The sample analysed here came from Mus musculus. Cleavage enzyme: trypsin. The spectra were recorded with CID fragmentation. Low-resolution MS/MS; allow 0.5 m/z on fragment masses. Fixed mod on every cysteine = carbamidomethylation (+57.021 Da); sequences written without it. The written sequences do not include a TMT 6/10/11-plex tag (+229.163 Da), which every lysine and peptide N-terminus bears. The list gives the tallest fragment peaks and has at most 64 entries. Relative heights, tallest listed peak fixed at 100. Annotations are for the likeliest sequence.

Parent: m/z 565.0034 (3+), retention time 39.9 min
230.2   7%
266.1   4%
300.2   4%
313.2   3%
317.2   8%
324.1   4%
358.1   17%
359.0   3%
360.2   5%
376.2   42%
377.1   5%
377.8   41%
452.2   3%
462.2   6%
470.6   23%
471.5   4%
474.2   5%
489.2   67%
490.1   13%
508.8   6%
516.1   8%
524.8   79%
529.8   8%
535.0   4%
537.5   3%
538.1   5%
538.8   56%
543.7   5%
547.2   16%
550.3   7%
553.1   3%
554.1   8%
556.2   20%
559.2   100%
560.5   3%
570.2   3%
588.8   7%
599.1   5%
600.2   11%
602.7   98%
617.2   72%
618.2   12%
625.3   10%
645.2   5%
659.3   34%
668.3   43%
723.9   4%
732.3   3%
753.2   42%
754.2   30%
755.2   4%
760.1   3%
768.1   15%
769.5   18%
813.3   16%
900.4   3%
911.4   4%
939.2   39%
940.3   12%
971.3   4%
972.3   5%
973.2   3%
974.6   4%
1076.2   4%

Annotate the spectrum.
y1 +K: 376.2
y2 +L: 489.2
y3 +Q: 617.2
y4 +H: 754.2
y5++ +W: 470.6
y7++ +AQ: 570.2
y9++ +PV: 668.3
b3 +QPV: 554.1
b4 +A: 625.3
b5 +Q: 753.2
b6 +W: 939.2
b7++ +H: 538.8
b8++ +Q: 602.7
b9++ +L: 659.3
y3-H2O: 599.1
y3-NH3: 600.2
b7-H2O++: 529.8
b1 or y1-H2O: 358.1
y2 iso1: 490.1
y3 iso1: 618.2
y4 iso1: 755.2

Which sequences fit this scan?
QPVAQWHQLK (confidence 99%)

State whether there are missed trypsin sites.
No missed cleavages.

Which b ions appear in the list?
b3, b4, b5, b6, b7, b8 and b9.

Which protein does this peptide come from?
Synaptotagmin-7 (Syt7, Q9R0N7), residues 393 to 402.

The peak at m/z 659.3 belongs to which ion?
m/z 659.3 = b9++; the first 9 residues (QPVAQWHQL), charge 2+.